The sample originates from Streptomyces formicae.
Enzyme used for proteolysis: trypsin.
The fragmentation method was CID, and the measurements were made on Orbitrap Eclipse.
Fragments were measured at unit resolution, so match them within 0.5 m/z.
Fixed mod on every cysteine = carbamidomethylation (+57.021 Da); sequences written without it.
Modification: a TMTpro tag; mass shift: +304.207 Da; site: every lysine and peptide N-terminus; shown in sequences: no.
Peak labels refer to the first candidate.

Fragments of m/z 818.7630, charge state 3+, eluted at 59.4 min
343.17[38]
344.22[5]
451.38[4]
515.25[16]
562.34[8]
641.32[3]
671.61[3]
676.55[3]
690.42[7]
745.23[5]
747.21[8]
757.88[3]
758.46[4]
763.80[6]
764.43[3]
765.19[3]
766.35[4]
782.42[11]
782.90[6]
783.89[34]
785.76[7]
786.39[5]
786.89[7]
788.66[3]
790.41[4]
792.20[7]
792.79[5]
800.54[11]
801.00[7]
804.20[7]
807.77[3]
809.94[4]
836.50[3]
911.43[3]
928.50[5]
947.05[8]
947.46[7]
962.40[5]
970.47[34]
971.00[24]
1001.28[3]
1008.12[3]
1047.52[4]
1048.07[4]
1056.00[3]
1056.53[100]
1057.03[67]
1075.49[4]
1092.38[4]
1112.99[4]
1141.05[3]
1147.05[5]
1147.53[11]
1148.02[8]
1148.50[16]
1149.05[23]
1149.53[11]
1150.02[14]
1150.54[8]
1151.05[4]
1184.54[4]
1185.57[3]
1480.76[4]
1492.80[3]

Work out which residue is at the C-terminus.
Arginine (R).

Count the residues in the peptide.
A total of 21 residues.

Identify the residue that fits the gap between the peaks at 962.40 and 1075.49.
The spacing of 113.09 matches leucine or isoleucine (L/I), whose residue mass is 113.08.

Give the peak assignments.
- y3, 343.17
- y5, 515.25
- y7, 790.41
- y9, 962.40
- y10, 1075.49
- y15++, 763.80
- y18++, 947.05
- b3, 562.34
- b6, 928.50
- b12, 1492.80
- b12++, 747.21
- b13++, 782.42
- b16++, 970.47
- b18++, 1056.53
- b6-NH3, 911.43

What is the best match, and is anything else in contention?
AADRPLPPGTVLATCDGDPAR, probability 0.99

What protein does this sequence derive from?
Hydrogenase maturation protease (KY5_7214, A0A291QKY4), residues 34 to 54.

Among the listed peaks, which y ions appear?
y3, y5, y7, y9, y10, y15 and y18.

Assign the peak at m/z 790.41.
m/z 790.41: y7, the last 7 residues (CDGDPAR), charge 1+.

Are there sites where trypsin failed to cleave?
None were missed.